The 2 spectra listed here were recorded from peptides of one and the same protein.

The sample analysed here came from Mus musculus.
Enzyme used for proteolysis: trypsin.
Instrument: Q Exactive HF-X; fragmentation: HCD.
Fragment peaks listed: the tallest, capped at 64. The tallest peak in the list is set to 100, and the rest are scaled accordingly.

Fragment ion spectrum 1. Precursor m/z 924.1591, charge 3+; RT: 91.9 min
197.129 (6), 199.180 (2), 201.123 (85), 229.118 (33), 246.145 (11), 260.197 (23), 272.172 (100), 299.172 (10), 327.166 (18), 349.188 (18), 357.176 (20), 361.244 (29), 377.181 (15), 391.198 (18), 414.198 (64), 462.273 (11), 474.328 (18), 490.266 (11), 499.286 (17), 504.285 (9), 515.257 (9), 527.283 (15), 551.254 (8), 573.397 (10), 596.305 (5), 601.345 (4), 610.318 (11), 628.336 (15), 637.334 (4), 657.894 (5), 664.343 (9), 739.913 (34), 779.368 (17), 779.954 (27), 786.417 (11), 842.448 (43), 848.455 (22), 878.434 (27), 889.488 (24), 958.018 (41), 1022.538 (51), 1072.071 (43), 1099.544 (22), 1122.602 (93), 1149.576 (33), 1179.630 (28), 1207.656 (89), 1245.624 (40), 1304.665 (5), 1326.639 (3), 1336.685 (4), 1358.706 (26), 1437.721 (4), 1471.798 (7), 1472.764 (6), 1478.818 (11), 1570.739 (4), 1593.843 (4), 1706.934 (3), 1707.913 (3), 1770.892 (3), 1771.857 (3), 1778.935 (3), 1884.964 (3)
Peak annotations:
a2	201.123
b2	229.118
y2	260.197
int LQG	299.172
b3	357.176
y3	361.244
b4	414.198
y4	474.328
a5	499.286
b5	527.283
y5	573.397
b6-H2O	610.318
b6	628.336
y13++	739.913
y16++	889.488
y17++	958.018
y18++	1022.538
y19++	1072.071
b20++	1099.544
y20++	1122.602
y22++	1207.656
y13	1478.818
y14	1593.843
y15	1706.934
Ranked matches:
1) DLQGLTVEHAIDSFREGETVVLTLK: 0.99

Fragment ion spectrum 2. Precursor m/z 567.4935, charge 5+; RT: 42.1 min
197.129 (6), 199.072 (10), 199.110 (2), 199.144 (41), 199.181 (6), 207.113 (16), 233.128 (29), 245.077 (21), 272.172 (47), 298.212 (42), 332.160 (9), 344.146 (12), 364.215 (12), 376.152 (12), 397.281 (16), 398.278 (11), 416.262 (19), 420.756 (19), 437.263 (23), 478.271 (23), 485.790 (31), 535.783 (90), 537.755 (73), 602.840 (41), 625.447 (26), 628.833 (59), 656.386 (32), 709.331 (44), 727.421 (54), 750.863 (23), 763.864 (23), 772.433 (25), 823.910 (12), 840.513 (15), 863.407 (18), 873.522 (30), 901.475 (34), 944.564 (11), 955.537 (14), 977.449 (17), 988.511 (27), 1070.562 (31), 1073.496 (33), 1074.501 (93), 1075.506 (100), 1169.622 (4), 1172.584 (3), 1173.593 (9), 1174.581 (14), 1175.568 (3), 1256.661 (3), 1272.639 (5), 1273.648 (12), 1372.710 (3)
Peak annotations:
int ED	245.077
y2	272.172
int PYA	332.160
int DDL	344.146
y6++	364.215
int PDY	376.152
y7++	420.756
b7++	437.263
y8++	478.271
b8++	485.790
y9++	535.783
b10++	602.840
y11++	628.833
y5	656.386
y6	727.421
y13++	750.863
b14-H2O++	823.910
y7	840.513
b7	873.522
y8	955.537
y9	1070.562
y10	1169.622
y11	1256.661
b22-H2O++	1272.639
Ranked matches:
1) KKKPDYLPYAEDESVDDLAQQKPR: 0.99

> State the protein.
U4/U6.U5 tri-snRNP-associated protein 1 (Sart1, Q9Z315).

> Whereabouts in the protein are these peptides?
DLQGLTVEHAIDSFREGETVVLTLK (253-277), KKKPDYLPYAEDESVDDLAQQKPR (308-331).

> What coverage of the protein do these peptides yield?
That is 49 of 806 residues, so 6%.